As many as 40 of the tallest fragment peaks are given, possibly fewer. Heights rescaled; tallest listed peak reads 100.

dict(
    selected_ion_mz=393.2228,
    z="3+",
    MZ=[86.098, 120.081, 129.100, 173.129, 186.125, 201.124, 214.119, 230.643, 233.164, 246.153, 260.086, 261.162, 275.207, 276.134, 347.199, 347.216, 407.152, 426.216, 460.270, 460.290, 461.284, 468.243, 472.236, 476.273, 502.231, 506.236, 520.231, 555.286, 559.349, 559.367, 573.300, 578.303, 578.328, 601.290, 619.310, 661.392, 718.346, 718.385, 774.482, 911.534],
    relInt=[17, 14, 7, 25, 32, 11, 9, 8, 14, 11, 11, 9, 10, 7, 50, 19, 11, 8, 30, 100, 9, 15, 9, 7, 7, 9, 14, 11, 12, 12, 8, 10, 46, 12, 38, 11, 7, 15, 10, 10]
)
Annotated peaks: y2 +AR at 246.153, y3 +T at 347.199, y4 +L at 460.290, y4^2 at 230.643, y5 +V at 559.349, b2 +LF at 261.162, b5 +SGD at 520.231, b6 +V at 619.310, b7 +V at 718.385, b5-H2O at 502.231, b6-H2O at 601.290, a2 at 233.164, SGD internal at 260.086, FSGD internal at 407.152, imm(L/I) at 86.098, imm(F) at 120.081
Potential peptides:
- LFSGDVVLTAR (near certain, 99%)
Monoisotopic mass: 1176.6503 Da; Error: -3.1 ppm; Explained intensity: 51%; Backbone bonds with an ion: 6 of 10; From protein: Carbonyl reductase [NADPH] 1 (CBR1, P16152); Protein positions: 28-38; Organism: Homo sapiens; Measured neutral mass: 1176.647 Da; Residues whose order the peaks leave open: L1-F2, S3-D5, A10-R11

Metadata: Organism(s): Homo sapiens. Sample details: material: induced pluripotent stem cells; strain: 32R1-P32. The proteins underwent trypsin digestion. Mass spectrometer used: TripleTOF 5600.